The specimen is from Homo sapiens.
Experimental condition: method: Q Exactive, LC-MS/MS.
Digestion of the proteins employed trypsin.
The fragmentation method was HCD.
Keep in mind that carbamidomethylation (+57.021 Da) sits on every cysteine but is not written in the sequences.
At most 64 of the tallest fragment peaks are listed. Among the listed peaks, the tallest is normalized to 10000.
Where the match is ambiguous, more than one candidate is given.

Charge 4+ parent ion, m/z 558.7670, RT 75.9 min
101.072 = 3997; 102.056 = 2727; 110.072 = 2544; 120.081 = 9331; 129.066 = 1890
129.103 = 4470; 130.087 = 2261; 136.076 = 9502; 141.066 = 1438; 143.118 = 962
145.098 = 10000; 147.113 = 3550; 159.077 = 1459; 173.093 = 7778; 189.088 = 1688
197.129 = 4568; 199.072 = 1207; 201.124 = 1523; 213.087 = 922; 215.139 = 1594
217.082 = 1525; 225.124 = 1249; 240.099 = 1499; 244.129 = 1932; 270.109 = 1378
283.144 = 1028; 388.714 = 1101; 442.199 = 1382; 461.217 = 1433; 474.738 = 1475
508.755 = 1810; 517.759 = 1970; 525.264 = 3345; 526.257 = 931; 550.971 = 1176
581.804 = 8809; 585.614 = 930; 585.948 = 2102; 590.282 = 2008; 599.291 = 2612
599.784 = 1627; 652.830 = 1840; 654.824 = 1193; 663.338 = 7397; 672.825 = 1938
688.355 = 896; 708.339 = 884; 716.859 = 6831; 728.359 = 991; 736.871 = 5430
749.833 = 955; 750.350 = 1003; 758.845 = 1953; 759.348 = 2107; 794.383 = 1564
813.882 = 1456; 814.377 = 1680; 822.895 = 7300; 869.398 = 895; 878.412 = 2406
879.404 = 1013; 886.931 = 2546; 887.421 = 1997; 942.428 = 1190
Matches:
1) TAASEQGDFYITGDRARMDK | 99%
Formula: C93H146N28O34S
Theoretical neutral mass: 2231.0277 Da
Backbone bonds with an ion: 12 of 19
Organism: Homo sapiens
Order not shown by the fragments: T1-A2, S4-E5, G13-D14, R15-D19
Fragment matches:
101.072 = 3997 = imm. Q; 102.056 = 2727 = imm. E; 110.072 = 2544 = ?; 120.081 = 9331 = imm. F; 129.066 = 1890 = ?
129.103 = 4470 = y1-H2O; 130.087 = 2261 = y1-NH3; 136.076 = 9502 = imm. Y; 141.066 = 1438 = internal AS-H2O; 143.118 = 962 = ?
145.098 = 10000 = a2; 147.113 = 3550 = y1; 159.077 = 1459 = internal AS; 173.093 = 7778 = b2; 189.088 = 1688 = internal SE-CO
197.129 = 4568 = internal IT-H2O; 199.072 = 1207 = internal SE-H2O; 201.124 = 1523 = ?; 213.087 = 922 = ?; 215.139 = 1594 = internal IT
217.082 = 1525 = internal SE; 225.124 = 1249 = ?; 240.099 = 1499 = ?; 244.129 = 1932 = b3; 270.109 = 1378 = ?
283.144 = 1028 = ?; 388.714 = 1101 = y6(2+); 442.199 = 1382 = b5-H2O; 461.217 = 1433 = ?; 474.738 = 1475 = y8(2+)
508.755 = 1810 = ?; 517.759 = 1970 = ?; 525.264 = 3345 = y9(2+); 526.257 = 931 = ?; 550.971 = 1176 = ?
581.804 = 8809 = y10(2+); 585.614 = 930 = ?; 585.948 = 2102 = ?; 590.282 = 2008 = ?; 599.291 = 2612 = ?
599.784 = 1627 = ?; 652.830 = 1840 = ?; 654.824 = 1193 = y11-NH3(2+); 663.338 = 7397 = y11(2+); 672.825 = 1938 = ?
688.355 = 896 = ?; 708.339 = 884 = ?; 716.859 = 6831 = ?; 728.359 = 991 = y12-NH3(2+); 736.871 = 5430 = y12(2+)
749.833 = 955 = ?; 750.350 = 1003 = ?; 758.845 = 1953 = ?; 759.348 = 2107 = ?; 794.383 = 1564 = y13(2+)
813.882 = 1456 = y14-H2O(2+); 814.377 = 1680 = y14-NH3(2+); 822.895 = 7300 = y14(2+); 869.398 = 895 = ?; 878.412 = 2406 = y15-NH3(2+)
879.404 = 1013 = ?; 886.931 = 2546 = y15(2+); 887.421 = 1997 = ?; 942.428 = 1190 = ?